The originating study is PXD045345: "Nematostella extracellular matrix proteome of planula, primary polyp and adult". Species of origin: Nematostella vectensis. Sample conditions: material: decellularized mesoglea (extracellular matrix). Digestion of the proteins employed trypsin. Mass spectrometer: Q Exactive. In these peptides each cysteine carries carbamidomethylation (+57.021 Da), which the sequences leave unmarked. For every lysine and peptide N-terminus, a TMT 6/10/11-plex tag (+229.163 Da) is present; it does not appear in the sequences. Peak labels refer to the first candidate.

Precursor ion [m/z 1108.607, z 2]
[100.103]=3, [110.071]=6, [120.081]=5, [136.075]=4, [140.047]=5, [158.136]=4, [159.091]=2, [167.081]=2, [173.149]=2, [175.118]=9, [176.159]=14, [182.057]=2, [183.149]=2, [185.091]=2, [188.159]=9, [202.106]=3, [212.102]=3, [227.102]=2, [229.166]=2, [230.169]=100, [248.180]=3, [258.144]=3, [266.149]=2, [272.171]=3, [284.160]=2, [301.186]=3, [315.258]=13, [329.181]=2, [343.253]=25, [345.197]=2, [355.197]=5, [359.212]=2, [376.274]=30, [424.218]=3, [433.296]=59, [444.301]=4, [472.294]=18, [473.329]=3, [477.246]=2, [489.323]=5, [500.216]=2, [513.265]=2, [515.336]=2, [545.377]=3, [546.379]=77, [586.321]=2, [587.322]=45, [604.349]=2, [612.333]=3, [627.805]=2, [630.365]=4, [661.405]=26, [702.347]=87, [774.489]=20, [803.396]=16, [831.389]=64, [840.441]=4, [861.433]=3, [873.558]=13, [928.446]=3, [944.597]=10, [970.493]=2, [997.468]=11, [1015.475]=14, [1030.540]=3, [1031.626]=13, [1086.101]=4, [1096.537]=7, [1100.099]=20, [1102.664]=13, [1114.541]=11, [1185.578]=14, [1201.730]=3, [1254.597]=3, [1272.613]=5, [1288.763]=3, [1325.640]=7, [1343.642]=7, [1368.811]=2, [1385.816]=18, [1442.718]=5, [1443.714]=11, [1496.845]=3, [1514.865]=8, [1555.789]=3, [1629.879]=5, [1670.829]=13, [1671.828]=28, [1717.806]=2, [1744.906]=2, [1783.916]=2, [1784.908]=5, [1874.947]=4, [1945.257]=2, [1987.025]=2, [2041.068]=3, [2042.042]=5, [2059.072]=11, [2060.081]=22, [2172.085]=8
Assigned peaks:
376.274: y1
433.296: y2
546.379: y3
661.405: y4
774.489: y5
873.558: y6
944.597: y7
1031.626: y8
1102.664: y9
1201.730: y10
1288.763: y11
1385.816: y12
1514.865: y13
1629.879: y14
1744.906: y15
343.253: b1
472.294: b2
587.322: b3
702.347: b4
831.389: b5
928.446: b6
1015.475: b7
1114.541: b8
1185.578: b9
1272.613: b10
1343.642: b11
1442.718: b12
1555.789: b13
1670.829: b14
1783.916: b15
1496.845: y13-18
997.468: b7-18
1096.537: b8-18
1254.597: b10-18
1325.640: b11-18
315.258: a1
444.301: a2
803.396: a5
1100.099: p-17^2
167.081: int. PS-18
185.091: int. PS
227.102: int. EP
258.144: int. SVA
266.149: int. PSV-18
284.160: int. PSV
329.181: int. VASA
355.197: int. PSVA
513.265: int. PSVASA
230.169: intact tag
1784.908: b15 M+1
Peptide matches:
  LEDDEPSVASAVLDIGK, probability 99%
Formula: C91[13C]8H164N20[15N]2O34 | Calculated monoisotopic mass: 2215.1989 Da | Share of listed intensity explained: 78% | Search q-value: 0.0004 | Protein: HEAT repeat-containing protein 1 (NEMVEDRAFT_v1g246299, A7SN29) | Neutral mass: 2215.199 Da | Residues the ladder does not order: none